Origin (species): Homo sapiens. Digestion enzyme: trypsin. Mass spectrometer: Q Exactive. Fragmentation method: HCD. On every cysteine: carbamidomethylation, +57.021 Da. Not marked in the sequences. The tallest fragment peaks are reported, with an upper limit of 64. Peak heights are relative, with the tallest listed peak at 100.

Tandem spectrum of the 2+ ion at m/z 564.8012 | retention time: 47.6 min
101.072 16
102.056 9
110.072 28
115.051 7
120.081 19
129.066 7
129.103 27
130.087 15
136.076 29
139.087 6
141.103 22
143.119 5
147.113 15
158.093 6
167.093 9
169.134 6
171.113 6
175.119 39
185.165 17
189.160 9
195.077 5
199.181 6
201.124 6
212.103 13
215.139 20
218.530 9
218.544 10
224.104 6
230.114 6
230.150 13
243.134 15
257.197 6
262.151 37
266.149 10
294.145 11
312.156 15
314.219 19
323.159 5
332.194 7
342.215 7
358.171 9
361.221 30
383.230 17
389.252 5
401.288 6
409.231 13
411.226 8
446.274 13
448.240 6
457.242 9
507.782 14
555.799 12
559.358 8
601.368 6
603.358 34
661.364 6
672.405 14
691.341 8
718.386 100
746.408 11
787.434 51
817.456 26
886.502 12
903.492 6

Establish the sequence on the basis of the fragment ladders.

Precursor m/z 564.8012, charge 2+, neutral mass 1127.588 Da.

For the y series, read from the C-terminus and start from water plus a proton (19.018):
y1 175.119: +156.101 = R
y2 262.151: +87.032 = S
y3 361.221: +99.070 = V
y? 603.358: +242.137 = possibly E + L/I, or K + N
y? 718.386: +115.028 = D
y? 817.456: +99.070 = V
MH+ minus the last y ion: 311.14 = a stretch of undetermined residues

b ladder as read from the N-terminus, with a proton (1.007) as the base:
b? 312.156: +311.149 = a stretch of undetermined residues
b? 411.226: +99.070 = V

Combined: [311.149 Da]VD[242.137 Da]VSR. These steps give only the mass of each gap.

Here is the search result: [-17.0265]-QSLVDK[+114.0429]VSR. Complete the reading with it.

311.149 Da is [-17.0265]-QSL, whose residues add up to 311.148.
242.137 Da is K[+114.0429], whose residues add up to 242.138.
Whole peptide: calculated 1127.593 Da, measured 1127.588.

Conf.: fairly confident
Assigned peaks:
y5	718.39
y1	175.12
y2	262.15
y4	603.36
y3	361.22
y6	817.46
a4	383.23
Imm-Q	101.07
b3	312.16
y6++	409.23
prec-H2O++	555.80
b3-H2O	294.15
int(VDK[+114.0429])	457.24
b4	411.23
y1-NH3	158.09